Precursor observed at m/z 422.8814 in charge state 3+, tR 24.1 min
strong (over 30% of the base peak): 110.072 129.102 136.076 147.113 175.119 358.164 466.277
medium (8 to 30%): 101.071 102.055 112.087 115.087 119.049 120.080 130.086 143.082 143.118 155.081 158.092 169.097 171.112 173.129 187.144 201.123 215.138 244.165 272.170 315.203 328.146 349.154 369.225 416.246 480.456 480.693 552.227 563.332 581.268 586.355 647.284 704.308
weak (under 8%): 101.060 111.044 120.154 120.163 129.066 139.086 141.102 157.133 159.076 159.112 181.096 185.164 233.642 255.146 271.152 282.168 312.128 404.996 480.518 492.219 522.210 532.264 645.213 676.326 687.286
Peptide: RNFNN[+0.9840]GPPPPR
Chance of being right: 0.85
Competing matches: something else - 0.15
Modified residues: deamidation on N5; Elemental formula: C55H83N19O16; Mass error: -3.3 ppm; Share of listed intensity explained: 22%; Backbone bonds with an ion: 8 of 10; Neutral mass: 1265.622 Da
Assignments:
| m/z | ion |
|---|---|
| 466.277 | y4 |
| 175.119 | y1 |
| 704.308 | b6 |
| 369.225 | y3 |
| 120.080 | immonium F |
| 272.170 | y2 |
| 112.087 | immonium R-17 |
| 647.284 | b5 |
| 158.092 | y1-17 |
| 563.332 | y5 |
| 233.642 | y4^2 |
| 282.168 | y5^2 |
| 255.146 | y2-17 |
| 687.286 | b6-17 |
| 271.152 | b2 |
| 532.264 | b4 |

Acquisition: The sample material stems from Drosophila melanogaster. Proteolysis: trypsin. The peptide ions were fragmented by HCD; the mass spectrometer was Q Exactive.